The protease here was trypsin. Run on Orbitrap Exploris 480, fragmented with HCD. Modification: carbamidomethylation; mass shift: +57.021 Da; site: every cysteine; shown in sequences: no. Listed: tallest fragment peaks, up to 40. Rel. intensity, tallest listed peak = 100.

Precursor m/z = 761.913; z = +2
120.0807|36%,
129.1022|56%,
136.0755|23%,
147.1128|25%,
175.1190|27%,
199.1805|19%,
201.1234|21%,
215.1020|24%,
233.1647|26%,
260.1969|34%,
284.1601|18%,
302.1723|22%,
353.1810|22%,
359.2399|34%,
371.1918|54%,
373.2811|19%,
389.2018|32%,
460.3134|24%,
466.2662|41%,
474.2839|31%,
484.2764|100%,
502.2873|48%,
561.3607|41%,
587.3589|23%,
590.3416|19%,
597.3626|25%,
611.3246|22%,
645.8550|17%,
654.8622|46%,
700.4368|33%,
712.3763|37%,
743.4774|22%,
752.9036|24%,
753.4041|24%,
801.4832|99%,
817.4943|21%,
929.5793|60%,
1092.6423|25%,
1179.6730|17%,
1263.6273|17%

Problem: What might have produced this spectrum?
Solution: VDESYKTLIDIAR
Estimated confidence: 0.99
Alternative assignments: none close

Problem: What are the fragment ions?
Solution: Imm-Y = 136.08, y1 = 175.12, b2 = 215.10, y3 = 359.24, y10++ = 590.34, y11-H2O++ = 645.86, y11++ = 654.86, y6 = 700.44, y12++ = 712.38, prec-H2O++ = 752.90, prec-NH3++ = 753.40, y7 = 801.48, y8 = 929.58, y9 = 1092.64, y10 = 1179.67

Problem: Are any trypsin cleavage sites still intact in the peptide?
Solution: Yes, 1: after K6.